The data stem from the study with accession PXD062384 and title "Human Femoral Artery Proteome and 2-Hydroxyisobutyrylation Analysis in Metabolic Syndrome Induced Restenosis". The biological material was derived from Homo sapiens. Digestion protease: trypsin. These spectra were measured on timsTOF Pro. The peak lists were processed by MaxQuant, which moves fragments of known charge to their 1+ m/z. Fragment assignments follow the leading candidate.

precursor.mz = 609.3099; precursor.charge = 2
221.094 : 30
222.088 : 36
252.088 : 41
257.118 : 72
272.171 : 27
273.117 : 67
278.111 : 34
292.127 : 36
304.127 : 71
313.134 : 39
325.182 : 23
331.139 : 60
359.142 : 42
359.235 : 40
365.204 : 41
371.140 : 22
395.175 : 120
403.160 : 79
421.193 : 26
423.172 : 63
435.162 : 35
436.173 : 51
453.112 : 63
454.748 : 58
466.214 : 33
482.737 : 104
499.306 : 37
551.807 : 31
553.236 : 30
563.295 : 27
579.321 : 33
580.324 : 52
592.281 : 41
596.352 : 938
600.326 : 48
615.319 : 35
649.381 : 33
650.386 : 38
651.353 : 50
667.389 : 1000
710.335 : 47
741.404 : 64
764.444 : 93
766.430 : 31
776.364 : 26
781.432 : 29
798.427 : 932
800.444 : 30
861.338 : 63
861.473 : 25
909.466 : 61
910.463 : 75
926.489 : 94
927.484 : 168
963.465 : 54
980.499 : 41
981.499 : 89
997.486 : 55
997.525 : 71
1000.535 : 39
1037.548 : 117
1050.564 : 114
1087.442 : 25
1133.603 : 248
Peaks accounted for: 667.389 -> y6 | 596.352 -> y5 | 798.427 -> y7 | 926.489 -> y8 | 403.160 -> b4-NH3 | 997.525 -> y9 | 909.466 -> y8-NH3 | 980.499 -> y9-NH3 | 499.306 -> y4 | 292.127 -> b3 | 579.321 -> y5-NH3 | 221.094 -> b2 | 272.171 -> y2
Candidate: GYAQMAPVQPR
P(correct): 99%
Modifications: none; Calculated monoisotopic mass: 1216.6023 Da; Precursor error: +2.4 ppm; Explained intensity: 54%; Cleavages seen: 7 of 10; Precursor neutral mass: 1216.605 Da